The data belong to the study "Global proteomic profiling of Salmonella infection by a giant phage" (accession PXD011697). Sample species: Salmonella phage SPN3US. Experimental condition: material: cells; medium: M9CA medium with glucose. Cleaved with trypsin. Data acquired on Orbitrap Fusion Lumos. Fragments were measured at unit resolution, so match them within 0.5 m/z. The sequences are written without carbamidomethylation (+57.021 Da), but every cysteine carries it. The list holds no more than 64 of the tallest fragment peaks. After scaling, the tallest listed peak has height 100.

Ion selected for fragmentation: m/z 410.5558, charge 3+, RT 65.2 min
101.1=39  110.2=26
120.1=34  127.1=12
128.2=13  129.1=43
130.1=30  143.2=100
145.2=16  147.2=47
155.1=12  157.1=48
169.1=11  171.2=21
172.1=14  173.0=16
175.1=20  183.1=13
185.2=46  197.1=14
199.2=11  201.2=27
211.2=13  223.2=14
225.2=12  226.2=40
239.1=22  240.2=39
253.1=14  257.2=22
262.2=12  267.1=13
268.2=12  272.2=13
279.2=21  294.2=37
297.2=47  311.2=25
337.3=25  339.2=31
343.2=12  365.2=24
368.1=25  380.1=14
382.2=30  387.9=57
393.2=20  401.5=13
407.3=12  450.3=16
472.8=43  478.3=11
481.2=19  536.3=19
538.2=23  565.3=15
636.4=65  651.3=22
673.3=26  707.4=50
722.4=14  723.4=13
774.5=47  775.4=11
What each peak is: y1 +K 147.2, y2 +F 294.2, y3 +I 407.3, y4 +E 536.3, y5 +H 673.3, y5²⁺ 337.3, y6 +T 774.5, y6²⁺ 387.9, y8²⁺ +GI 472.8, b2 +DG 173.0, b4 +IG 343.2, b6²⁺ +IT 279.2, y1-H2O 129.1, b2-H2O 155.1, a2 145.2, Imm-H 110.2, Imm-F 120.1, y6 iso1 775.4
Best candidate: DGIGITHEIFK
Conf.: 0.99
Modified residues: none
Mass error: +0.3 ppm
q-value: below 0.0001
Source protein: Putative virion structural protein 2 (SPN3US_0048, G5DEE1)
Order not shown by the fragments: D1-G2